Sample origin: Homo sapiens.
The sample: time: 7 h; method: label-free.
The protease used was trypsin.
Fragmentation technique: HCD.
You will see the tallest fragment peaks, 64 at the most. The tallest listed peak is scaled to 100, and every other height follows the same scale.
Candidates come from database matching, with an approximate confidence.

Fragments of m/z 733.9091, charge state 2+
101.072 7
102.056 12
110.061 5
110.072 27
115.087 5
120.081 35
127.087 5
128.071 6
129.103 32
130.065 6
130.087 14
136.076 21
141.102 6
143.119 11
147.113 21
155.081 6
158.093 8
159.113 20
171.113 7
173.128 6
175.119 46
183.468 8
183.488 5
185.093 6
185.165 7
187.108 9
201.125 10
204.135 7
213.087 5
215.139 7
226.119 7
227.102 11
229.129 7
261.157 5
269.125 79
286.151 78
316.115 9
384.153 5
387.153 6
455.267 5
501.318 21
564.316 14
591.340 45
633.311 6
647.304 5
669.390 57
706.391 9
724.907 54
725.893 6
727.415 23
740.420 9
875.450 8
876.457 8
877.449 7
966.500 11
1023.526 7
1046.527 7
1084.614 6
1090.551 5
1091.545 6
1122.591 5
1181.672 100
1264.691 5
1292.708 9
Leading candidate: ERPPFIPEGVVAR (near certain)
Mods: none
Formula: C67H107N19O18
Explained intensity: 64%
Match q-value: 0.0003
Protein match: GTP-binding protein 4 (GTPBP4, Q9BZE4)
Protein's organism: Homo sapiens
Neutral mass: 1465.804 Da
Peak assignments:
mz,ion
102.06,a1
120.08,F immonium
143.12,int VA-CO
158.09,y1-NH3
171.11,int VA
175.12,y1
227.10,int PE
229.13,y2-NH3
269.13,b2-NH3
286.15,b2
455.27,int PPFI
501.32,y5
591.34,y11++
669.39,y12++
724.91,precursor-H2O++
727.42,y7
740.42,b6
966.50,b8
1023.53,b9
1084.61,y10
1122.59,b10
1181.67,y11
1292.71,b12